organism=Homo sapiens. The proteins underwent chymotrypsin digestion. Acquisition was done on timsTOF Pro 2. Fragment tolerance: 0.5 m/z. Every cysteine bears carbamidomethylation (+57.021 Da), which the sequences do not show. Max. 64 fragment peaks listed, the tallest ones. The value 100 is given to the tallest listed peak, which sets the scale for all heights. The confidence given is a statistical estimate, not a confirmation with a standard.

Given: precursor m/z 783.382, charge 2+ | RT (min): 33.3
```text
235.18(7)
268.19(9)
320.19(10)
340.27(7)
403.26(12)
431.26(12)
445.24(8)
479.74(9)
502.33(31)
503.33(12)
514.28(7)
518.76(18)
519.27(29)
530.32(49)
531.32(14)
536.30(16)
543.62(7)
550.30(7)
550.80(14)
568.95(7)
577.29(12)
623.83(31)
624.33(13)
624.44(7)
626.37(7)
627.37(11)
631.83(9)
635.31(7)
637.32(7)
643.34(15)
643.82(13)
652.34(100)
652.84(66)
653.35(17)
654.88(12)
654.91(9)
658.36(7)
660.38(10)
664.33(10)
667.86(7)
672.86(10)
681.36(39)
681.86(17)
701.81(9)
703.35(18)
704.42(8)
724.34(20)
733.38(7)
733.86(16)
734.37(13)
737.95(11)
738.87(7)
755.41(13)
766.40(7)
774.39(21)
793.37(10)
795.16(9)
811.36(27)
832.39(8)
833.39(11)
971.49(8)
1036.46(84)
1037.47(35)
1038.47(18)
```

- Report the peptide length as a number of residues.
  The peptide is 13 residues long.

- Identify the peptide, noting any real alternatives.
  {"VYGPLPQSFDKEW": "99%"}

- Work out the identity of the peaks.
  y4 at 577.29, y5 at 724.34, y6 at 811.36, y8 at 1036.46, y8 2+ at 518.76, y10 2+ at 623.83, y11 2+ at 652.34, y12 2+ at 733.86, b3 at 320.19, b5 at 530.32, b6 at 627.37, b7 at 755.41, b12 2+ at 681.36, y3-NH3 at 445.24, y6-H2O at 793.37, b9-H2O at 971.49, a2 at 235.18, a5 at 502.33, precursor-H2O 2+ at 774.39, b5 13C at 531.32, y8 13C at 1037.47

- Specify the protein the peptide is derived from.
  Cytochrome c oxidase subunit 4 isoform 1, mitochondrial (COX4I1, P13073), residues 125 to 137.